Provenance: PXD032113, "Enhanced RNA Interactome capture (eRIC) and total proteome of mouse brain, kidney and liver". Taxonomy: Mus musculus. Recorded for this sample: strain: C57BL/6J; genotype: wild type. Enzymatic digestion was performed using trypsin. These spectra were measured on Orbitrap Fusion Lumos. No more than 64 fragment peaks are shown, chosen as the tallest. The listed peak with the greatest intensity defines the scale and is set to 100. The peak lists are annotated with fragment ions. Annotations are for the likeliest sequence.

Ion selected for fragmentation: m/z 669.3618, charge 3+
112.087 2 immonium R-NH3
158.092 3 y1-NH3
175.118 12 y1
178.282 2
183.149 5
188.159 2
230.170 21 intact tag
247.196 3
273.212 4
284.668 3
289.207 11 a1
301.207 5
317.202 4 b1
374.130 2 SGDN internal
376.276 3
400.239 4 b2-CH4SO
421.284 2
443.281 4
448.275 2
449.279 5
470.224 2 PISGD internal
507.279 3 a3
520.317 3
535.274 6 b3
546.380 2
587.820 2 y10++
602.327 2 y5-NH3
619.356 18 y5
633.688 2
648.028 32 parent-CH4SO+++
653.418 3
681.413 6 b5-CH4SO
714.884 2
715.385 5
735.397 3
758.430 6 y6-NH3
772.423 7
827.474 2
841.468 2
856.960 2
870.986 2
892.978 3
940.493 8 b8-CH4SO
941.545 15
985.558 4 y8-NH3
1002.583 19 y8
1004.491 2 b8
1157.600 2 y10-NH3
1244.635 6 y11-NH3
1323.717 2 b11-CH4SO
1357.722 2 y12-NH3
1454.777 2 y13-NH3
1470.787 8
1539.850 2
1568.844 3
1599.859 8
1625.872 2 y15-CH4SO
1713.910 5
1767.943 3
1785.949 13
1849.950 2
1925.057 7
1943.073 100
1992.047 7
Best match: (+229.16)-SM(+15.99)APISGDNIRPFISR, fairly confident, 90%
Modifications: a TMT 6/10/11-plex tag on the N-terminus and oxidation on M2
Chemical formula: C84[13C]4H145N24[15N]O26S
Bond coverage: 6 of 15
Source protein: Collagen alpha-1(IV) chain (Col4a1, P02463)
Residues: 1532-1547
Organism: Mus musculus
Observed mass: 2005.064 Da
Termini: one end was not made by the enzyme
Order taken from the database: M2-A3, P4-S6, G7-D8, N9-R11, P12-S15